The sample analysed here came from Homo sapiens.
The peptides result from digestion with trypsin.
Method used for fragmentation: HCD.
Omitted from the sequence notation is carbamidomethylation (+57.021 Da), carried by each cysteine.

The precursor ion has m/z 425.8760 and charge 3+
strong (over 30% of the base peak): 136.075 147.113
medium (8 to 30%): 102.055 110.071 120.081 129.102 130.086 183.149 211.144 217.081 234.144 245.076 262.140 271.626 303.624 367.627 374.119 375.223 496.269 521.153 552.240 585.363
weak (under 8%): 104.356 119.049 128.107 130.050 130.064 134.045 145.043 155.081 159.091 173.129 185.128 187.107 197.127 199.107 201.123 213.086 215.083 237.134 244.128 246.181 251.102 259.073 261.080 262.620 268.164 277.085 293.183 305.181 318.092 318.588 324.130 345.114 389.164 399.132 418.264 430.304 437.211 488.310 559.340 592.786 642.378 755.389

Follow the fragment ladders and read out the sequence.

The uncharged mass of the precursor at m/z 425.8760 (3+) is 1274.606 Da.

Reading the y ions from the C-terminus, with water plus a proton (19.018) as the start:
y1 147.113: +128.095 = K
y2 262.140: +115.027 = D
y3 375.223: +113.083 = L/I
y4 488.310: +113.087 = L/I
y5 585.363: +97.053 = P
y6 642.378: +57.015 = G
From: last y ion; to: whole peptide (MH+); difference: 633.24 = residues left unassigned

The b series is read from the N-terminus and starts from a proton (1.007):
b2 245.076: +244.069 = possibly D + E, or M(+15.99) + P (order not shown)
b3 374.119: +129.043 = E
b4 521.153: +147.034 = M(+15.99)

Between the cleavages of b 521.153 and y 642.378, by the precursor mass: 113.09 = L/I

So far the sequence reads [244.069]EM(ox)LGPLLDK, with masses in place of the unread parts. L is written for L/I.

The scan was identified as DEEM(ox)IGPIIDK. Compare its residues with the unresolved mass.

244.069 = DE (calculated 244.070)
Its calculated mass is 1274.606 Da, and the precursor gives 1274.606.

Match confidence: 99%
Fragment annotation: E immonium 102.055, y(1)-H2O 129.102, y(1)-NH3 130.086, y(1) 147.113, a(2) 217.081, y(2)-H2O 244.128, b(2) 245.076, y(2) 262.140, int IGP 268.164, y(5)++ 293.183, b(3) 374.119, y(3) 375.223, y(4) 488.310, b(4) 521.153, y(5) 585.363, y(6) 642.378